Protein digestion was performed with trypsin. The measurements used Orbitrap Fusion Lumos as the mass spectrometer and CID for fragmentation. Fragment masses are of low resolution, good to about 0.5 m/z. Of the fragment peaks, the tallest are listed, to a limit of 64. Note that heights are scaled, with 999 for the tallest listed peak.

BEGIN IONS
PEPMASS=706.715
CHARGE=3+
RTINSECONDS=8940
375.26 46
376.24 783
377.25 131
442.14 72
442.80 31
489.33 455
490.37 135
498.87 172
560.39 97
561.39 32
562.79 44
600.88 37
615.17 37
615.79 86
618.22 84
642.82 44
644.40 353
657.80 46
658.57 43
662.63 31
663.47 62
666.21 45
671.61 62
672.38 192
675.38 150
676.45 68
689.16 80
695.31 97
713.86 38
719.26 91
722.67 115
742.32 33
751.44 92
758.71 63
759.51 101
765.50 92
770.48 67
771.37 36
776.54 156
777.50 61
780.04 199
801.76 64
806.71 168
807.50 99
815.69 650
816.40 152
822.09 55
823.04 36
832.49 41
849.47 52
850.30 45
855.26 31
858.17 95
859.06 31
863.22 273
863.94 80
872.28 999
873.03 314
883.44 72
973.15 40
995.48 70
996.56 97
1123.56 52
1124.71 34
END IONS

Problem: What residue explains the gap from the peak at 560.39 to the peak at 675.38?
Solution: They sit 114.99 apart, and that matches aspartate (D) (residue mass 115.03).

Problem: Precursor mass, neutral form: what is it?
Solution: The expression (m/z − 1.00728) × 3 evaluates to 2117.123 Da.

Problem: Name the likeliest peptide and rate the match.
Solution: TAHSFEQVLTDITDAIK[TMT6plex], 99%

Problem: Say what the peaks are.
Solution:
| m/z | ion |
|---|---|
| 376.24 | y1 |
| 377.25 | y1 isotope |
| 489.33 | y2 |
| 490.37 | y2 isotope |
| 560.39 | y3 |
| 561.39 | y3 isotope |
| 615.79 | b11++ |
| 675.38 | y4 |
| 676.45 | y4 isotope |
| 722.67 | b13++ |
| 759.51 | y5-NH3 |
| 776.54 | y5 |
| 777.50 | y5 isotope |
| 780.04 | b14++ |
| 815.69 | b15++ |
| 872.28 | b16++ |
| 995.48 | b9-H2O |